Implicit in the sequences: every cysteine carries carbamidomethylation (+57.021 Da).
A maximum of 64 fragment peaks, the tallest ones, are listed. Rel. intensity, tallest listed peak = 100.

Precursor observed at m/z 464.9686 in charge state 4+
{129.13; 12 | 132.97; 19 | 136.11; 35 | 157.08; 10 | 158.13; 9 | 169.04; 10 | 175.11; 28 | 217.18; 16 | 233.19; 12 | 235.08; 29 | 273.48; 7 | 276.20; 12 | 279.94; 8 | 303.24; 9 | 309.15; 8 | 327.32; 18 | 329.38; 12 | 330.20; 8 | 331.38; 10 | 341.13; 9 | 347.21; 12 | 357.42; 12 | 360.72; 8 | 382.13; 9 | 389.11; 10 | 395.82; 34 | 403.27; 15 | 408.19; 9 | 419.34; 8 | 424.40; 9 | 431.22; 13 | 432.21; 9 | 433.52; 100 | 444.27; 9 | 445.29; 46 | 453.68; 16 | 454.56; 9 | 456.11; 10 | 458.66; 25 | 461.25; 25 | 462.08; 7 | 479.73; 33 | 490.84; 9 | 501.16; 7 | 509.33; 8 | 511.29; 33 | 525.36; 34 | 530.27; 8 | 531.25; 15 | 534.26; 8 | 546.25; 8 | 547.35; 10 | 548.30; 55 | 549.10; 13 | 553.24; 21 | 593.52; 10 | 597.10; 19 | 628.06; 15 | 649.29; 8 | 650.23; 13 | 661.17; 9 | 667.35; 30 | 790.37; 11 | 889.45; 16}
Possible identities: {"LMHAAHQ(deam)VCPYSNATR": "confident"}
Modifications: deamidation on Q7
Molecular formula: C78H121N25O24S2
Theoretical neutral mass: 1855.8458 Da
Residues whose order the peaks leave open: L1-H3, P10-Y11
Labelled peaks:
136.11  immonium Y
157.08  y1-H2O
175.11  y1
217.18  a2
276.20  y2
331.38  b6++
347.21  y3
382.13  b3
395.82  b7++
444.27  y4-NH3
445.29  b8++
461.25  y4
462.08  y4 isotope
525.36  b9++
530.27  y5-H2O
531.25  y5-NH3
534.26  y9++
548.30  y5
667.35  y11++
790.37  b7
889.45  b8

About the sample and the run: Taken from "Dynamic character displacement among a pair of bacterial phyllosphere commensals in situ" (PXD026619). Species listed for the study: Rhizobium sp. Leaf68 and Sphingomonas sp. Leaf257. Two leaf commensal bacteria, Sphingomonas Leaf257 and Rhizobium Leaf68, were recovered from Arabidopsis phyllosphere after mono- or co-colonization and their proteomes compared. Growth on agar served as a reference to in planta conditions. The aim was to test whether co-occurrence shifts proteome allocation. Protease: trypsin. Spectra were recorded on Orbitrap Fusion using HCD fragmentation. Fragment masses are of low resolution, good to about 0.5 m/z.